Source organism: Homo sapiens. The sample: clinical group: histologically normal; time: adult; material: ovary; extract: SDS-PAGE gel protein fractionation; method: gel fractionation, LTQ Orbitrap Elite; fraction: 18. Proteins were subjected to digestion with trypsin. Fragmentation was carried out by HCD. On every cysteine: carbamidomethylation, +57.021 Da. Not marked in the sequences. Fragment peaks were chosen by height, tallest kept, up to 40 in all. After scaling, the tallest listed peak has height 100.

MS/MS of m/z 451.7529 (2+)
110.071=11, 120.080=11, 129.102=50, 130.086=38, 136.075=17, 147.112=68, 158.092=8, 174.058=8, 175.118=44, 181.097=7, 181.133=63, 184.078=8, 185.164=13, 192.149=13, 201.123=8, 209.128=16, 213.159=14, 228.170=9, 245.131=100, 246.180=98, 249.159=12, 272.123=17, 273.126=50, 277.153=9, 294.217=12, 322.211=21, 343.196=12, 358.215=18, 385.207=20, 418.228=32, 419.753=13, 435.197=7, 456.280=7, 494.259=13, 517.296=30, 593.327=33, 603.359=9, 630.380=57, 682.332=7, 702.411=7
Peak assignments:
147.112	y1 +K
246.180	y2 +V
418.228	y4 +GD
517.296	y5 +V
630.380	y6 +L
174.058	b1 +(ac)-M
273.126	b2 +V
129.102	y1-H2O
130.086	y1-NH3
228.170	y2-H2O
343.196	y3-H2O
245.131	a2
358.215	a3
185.164	internal-VL-CO
213.159	internal-VL
272.123	internal-VGD
385.207	internal-LVGD
Assignment: (ac)-MVLVGDVK (0.99)
Modifications: acetylation on the N-terminus; Molecular formula: C40H71N9O12S; Error: -3.4 ppm; Bond coverage: 6 of 7; Observed mass: 901.491 Da; Stretches of unproven order: G5-D6